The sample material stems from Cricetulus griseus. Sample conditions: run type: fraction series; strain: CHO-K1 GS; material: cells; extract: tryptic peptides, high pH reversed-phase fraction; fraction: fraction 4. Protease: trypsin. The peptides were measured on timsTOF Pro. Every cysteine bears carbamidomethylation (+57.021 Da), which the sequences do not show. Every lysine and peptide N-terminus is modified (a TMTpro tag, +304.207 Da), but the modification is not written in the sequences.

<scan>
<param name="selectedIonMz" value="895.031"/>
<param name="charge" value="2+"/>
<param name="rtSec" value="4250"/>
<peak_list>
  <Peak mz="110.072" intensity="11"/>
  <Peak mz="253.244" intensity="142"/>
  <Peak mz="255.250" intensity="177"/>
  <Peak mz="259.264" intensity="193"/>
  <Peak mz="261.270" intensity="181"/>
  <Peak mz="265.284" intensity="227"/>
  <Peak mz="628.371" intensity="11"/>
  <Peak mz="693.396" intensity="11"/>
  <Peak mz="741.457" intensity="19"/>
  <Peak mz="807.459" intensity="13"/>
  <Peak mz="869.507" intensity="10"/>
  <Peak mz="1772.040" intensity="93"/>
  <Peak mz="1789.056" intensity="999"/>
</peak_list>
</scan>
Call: VSHLQLNNGAK
Assignment confidence: highly likely, 90%
Molecular formula: C66[13C]14H135N19[15N]4O22 | Calculated monoisotopic mass: 1788.0503 Da | Share of listed intensity explained: 51% | Backbone bonds with an ion: 5 of 10 | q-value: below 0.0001 | Source protein: aldose reductase (Akr1b1, G3HH30) | Protein's organism: Cricetulus griseus | Residues the ladder does not order: S2-H3, N7-K11
Ion assignments: 807.459 [y5]; 693.396 [y10(2+)]; 628.371 [b3]; 741.457 [b4]; 869.507 [b5]; 1789.056 [precursor]; 110.072 [immonium H]